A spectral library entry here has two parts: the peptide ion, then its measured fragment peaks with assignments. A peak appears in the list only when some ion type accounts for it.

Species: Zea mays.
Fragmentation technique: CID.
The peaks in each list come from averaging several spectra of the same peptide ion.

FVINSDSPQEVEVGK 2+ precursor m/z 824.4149
219.145	33	a2
247.139	47	b2
303.198	23	y3
360.221	32	b3
430.186	15	INSD internal
432.238	61	y4
474.264	27	b4
531.305	31	y5
561.294	27	b5
644.795	21	y12++
660.347	24	y6
676.319	33	b6
692.332	27	y13-H2O++
692.826	33	y13-NH3++
701.337	84	y13++
746.329	16	b7-NH3
763.352	30	b7
788.401	12	y7
815.398	21	parent-H2O++
815.891	47	parent-NH3++
885.455	100	y8
972.486	67	y9
1087.510	50	y10
1174.542	54	y11
1216.579	11	b11
1271.561	11	y12-NH3
1288.586	60	y12
1401.668	24	y13
Estimated probability: 99%

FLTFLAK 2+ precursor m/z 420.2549
218.144	6	y2
221.126	5	TF-CO internal
233.158	11	a2
249.118	8	TF internal
331.227	15	y3
344.188	8	b3-H2O
433.235	10	TFLA internal
475.287	5	LTFL internal
478.295	15	y4
561.335	3	y5-H2O
579.341	100	y5
674.412	7	y6-H2O
692.423	44	y6
Estimated probability: 99%

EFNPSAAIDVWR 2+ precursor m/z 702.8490
249.117	14	a2
277.114	18	b2
361.191	12	y2
373.143	15	b3-H2O
391.157	17	b3
460.259	7	y3
507.763	38	y9++
555.778	9	y10-H2O++
564.786	20	y10++
575.286	22	y4
628.262	7	b6-H2O
688.368	33	y5
694.330	17	parent-NH3++
759.406	53	y6
830.442	35	y7
917.472	44	y8
1014.525	100	y9
1128.567	16	y10
Estimated probability: 99%

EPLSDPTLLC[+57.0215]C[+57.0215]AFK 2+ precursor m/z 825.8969
294.179	41	y2
340.186	9	b3
365.213	8	y3
427.218	10	b4
508.201	10	y4-NH3
524.227	39	b5-H2O
525.239	46	y4
526.233	8	y4 M+1
542.239	14	b5
546.263	8	y9-H2O++
555.272	19	y9++
612.786	10	y10++
647.296	10	y11-H2O++
685.271	41	y5
704.349	8	y12-NH3++
712.847	27	y12++
722.321	20	b7-H2O
761.375	24	y13++
761.870	28	y13++ M+1
798.361	41	y6
817.400	33	parent-NH3++
835.416	15	b8-H2O
911.440	24	y7
1012.490	14	y8
1109.532	100	y9
1224.552	22	y10
1311.586	14	y11
Estimated probability: 99%